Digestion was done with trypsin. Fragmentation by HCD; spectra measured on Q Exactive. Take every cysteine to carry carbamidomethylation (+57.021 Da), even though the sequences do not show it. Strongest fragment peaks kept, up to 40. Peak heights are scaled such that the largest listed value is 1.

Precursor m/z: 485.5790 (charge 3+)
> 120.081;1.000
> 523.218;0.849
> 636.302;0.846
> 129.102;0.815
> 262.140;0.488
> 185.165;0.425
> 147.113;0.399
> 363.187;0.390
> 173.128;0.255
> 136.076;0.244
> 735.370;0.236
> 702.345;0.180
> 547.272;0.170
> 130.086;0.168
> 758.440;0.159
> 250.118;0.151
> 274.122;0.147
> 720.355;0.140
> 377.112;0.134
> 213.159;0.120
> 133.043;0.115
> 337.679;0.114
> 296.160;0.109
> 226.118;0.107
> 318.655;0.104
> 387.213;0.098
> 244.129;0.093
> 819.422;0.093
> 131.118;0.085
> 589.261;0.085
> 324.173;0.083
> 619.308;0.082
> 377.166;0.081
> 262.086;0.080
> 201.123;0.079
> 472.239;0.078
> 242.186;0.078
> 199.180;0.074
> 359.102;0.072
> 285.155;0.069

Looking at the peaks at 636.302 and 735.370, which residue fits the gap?
Subtraction gives 99.068, which matches the residue mass of valine (V) (99.068).

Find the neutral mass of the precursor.
Multiplying (m/z − 1.00728) by 3 gives a neutral mass of 1453.715 Da.

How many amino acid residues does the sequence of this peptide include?
Its length is 12 residues.

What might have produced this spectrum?
IKDDFTVICTDK
How sure: very high

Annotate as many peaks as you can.
mz,ion
147.113,y1
262.140,y2
363.187,y3
523.218,y4
636.302,y5
318.655,y5²⁺
735.370,y6
242.186,b2
472.239,b4
619.308,b5
720.355,b6
819.422,b7
129.102,y1-H2O
130.086,y1-NH3
244.129,y2-H2O
702.345,b6-H2O
173.128,int(TV-CO)
185.165,int(VI-CO)
201.123,int(TV)
213.159,int(VI)
262.086,int(CT)
274.122,int(IC)
359.102,int(CTD-H2O)
377.112,int(CTD)
120.081,immonium F
133.043,immonium C(cam)